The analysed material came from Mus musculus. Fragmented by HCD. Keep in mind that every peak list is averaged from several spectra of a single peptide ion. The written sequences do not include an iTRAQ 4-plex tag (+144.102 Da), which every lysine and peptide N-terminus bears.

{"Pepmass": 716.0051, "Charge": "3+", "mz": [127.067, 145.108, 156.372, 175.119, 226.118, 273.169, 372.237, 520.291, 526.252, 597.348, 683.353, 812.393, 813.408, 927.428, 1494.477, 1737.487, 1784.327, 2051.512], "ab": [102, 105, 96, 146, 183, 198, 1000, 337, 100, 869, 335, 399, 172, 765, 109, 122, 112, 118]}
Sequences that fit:
* QVPQPSS(ph)ASLDEYTLMR | 35%
* QVPQPS(ph)SASLDEYTLMR | 35%
* QVPQPSSAS(ph)LDEYTLMR | 30%
The peaks do not settle the modification site.
Protein: Insulin receptor substrate 2 (Irs2, P81122)
Explained peaks, assuming the first:
- 175.12: y1+
- 520.29: y4+
- 683.35: y5+
- 812.39: y6+
- 927.43: y7+
- 273.17: b1+
- 372.24: b2+
- 597.35: b4+
- 226.12: internal PQ
- 145.11: tag ion
- 813.41: y6+ isotope